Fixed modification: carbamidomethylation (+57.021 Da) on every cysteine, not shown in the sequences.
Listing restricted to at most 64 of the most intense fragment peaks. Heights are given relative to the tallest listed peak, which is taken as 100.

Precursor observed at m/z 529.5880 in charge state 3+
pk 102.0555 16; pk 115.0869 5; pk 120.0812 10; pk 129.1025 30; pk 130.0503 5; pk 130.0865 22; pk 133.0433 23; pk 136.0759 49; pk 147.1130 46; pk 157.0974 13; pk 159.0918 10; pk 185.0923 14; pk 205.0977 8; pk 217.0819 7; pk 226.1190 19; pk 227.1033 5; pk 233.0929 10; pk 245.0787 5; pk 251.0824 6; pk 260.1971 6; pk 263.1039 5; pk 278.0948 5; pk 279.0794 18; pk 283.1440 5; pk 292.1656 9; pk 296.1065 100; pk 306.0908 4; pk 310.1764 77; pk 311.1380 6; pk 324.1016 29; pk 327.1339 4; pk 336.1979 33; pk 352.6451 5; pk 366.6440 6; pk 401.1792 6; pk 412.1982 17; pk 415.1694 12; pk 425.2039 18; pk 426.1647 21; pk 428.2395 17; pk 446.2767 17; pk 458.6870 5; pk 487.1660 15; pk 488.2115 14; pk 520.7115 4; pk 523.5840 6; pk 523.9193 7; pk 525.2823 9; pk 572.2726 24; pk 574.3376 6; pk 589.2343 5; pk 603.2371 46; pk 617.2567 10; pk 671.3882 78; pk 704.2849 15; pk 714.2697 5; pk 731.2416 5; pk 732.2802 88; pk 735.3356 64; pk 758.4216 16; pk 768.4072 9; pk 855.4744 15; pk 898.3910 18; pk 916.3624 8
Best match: DERSDEPSPQWLK - very high, 99%
PTMs: none | Elemental formula: C68H103N19O25 | Calculated mass: 1585.7372 Da | Error: +3.1 ppm | Explained intensity: 52% | Taxon: Homo sapiens
Fragment annotation: 102.0555 -> imm E; 129.1025 -> y1-H2O; 130.0865 -> y1-NH3; 147.1130 -> y1; 157.0974 -> internal-PS-CO; 159.0918 -> imm W; 185.0923 -> internal-PS; 217.0819 -> a2; 226.1190 -> internal-PQ; 227.1033 -> internal-EP; 245.0787 -> b2; 260.1971 -> y2; 336.1979 -> y5 2+; 366.6440 -> b6 2+; 401.1792 -> b3; 412.1982 -> internal-PQW; 415.1694 -> b7 2+; 428.2395 -> y7 2+; 446.2767 -> y3; 458.6870 -> b8 2+; 488.2115 -> b4; 523.5840 -> precursor-H2O 3+; 523.9193 -> precursor-H2O 3+ M+1; 525.2823 -> internal-PQWL; 574.3376 -> y4; 603.2371 -> b5; 671.3882 -> y5; 704.2849 -> a6; 714.2697 -> b6-H2O; 732.2802 -> b6; 758.4216 -> y6; 855.4744 -> y7; 916.3624 -> b8
Probably co-isolated: CYYFDYK, charge 2, m/z 529.72; its peaks: 310.1764 -> y2; 324.1016 -> b2; 425.2039 -> y3; 487.1660 -> b3; 572.2726 -> y4; 735.3356 -> y5

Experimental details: Species sampled: Homo sapiens. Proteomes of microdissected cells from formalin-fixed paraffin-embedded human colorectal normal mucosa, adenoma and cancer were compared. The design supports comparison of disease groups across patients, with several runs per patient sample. Experimental condition: material: colorectal tissue, microdissected cells (FFPE); clinical group: adenoma. The digesting enzyme was trypsin. Ions fragmented via HCD.